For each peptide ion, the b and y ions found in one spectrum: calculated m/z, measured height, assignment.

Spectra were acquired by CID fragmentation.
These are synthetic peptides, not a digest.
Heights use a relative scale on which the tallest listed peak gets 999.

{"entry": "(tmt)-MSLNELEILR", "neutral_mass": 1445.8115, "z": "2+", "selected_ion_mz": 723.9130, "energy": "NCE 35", "mz_values": [288.2030,361.2107,401.2871,448.2427,530.3297,543.8113,561.3268,643.4138,675.3697,772.4564,804.4123,886.4993,917.4964,999.5833,1046.5389,1086.6154,1159.6230,1272.7070], "intensity_values": [30,230,440,180,80,40,150,589,200,110,759,200,210,180,999,629,440,330], "assignment": ["y2","b1","y3","b2","y4","y9²⁺","b3","y5","b4","y6","b5","y7","b6","y8","b7","y9","b8","b9"]}

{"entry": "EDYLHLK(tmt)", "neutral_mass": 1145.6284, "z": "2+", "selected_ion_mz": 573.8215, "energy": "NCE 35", "mz_values": [245.0768,370.2550,376.2757,408.1401,451.7867,489.3598,509.3002,521.2242,626.4187,658.2831,739.5027,771.3672], "intensity_values": [30,140,939,190,390,999,400,130,709,340,60,330], "assignment": ["b2","y4²⁺","y1","b3","y5²⁺","y2","y6²⁺","b4","y3","b5","y4","b6"]}

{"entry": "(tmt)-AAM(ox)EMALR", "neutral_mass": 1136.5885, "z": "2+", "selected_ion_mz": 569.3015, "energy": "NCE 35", "mz_values": [175.1190,301.2073,359.2401,372.2444,490.2806,519.2798,619.3232,648.3224,766.3586,779.3629,837.3958,850.4000,963.4841], "intensity_values": [444,555,111,222,999,222,111,555,111,222,444,444,666], "assignment": ["y1","b1","y3","b2","y4","b3","y5","b4","y6","b5","y7","b6","b7"]}

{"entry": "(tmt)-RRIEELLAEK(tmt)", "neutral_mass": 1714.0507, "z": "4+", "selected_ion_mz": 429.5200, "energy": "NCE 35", "mz_values": [253.1628,271.6898,288.6814,305.1854,342.8801,376.2757,380.5748,392.7532,404.2538,447.2680,457.2745,505.3183,513.8165,570.3585,576.3555,605.8771], "intensity_values": [30,10,80,50,140,430,649,10,999,779,30,330,170,509,170,440], "assignment": ["y2²⁺","b2²⁺","y3²⁺","b5³⁺","b6³⁺","y1","b7³⁺","b4²⁺","b8³⁺","b9³⁺","b5²⁺","y2","b6²⁺","b7²⁺","y3","b8²⁺"]}

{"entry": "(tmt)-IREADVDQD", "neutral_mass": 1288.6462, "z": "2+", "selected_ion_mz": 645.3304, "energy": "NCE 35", "mz_values": [407.7346,457.2689,514.7823,578.8116,628.3979,814.4620,913.5305,1028.5574], "intensity_values": [220,30,999,200,20,30,20,30], "assignment": ["b5²⁺","b6²⁺","b7²⁺","b8²⁺","b3","b5","b6","b7"]}

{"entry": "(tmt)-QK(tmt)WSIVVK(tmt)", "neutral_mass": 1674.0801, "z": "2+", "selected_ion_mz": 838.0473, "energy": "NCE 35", "mz_values": [358.2288,376.2757,475.3441,480.8076,494.8026,551.3447,574.4125,600.8789,650.4131,659.4366,687.4966,715.4867,774.5287,901.5660,960.6080,988.5980,1101.6821,1200.7505,1299.8190,1317.8658], "intensity_values": [80,559,380,20,90,200,300,360,200,170,170,300,999,170,280,150,270,460,450,170], "assignment": ["b1","y1","y2","y6²⁺","b4²⁺","b5²⁺","y3","b6²⁺","b7²⁺","y7²⁺","y4","b2","y5","b3","y6","b4","b5","b6","b7","y7"]}

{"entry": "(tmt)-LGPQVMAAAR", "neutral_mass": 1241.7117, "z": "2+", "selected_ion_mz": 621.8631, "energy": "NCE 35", "mz_values": [175.1190,246.1561,317.1932,343.2543,388.2303,400.2757,422.2289,497.3285,519.2708,625.3871,724.4555,746.3978,843.4506,855.4960,900.4720,926.5331,997.5702,1068.6073], "intensity_values": [20,10,20,290,50,210,10,30,100,120,410,30,470,519,999,170,200,230], "assignment": ["y1","y2","y3","b1","y4","b2","y8²⁺","b3","y5","b4","b5","y7","y8","b6","y9","b7","b8","b9"]}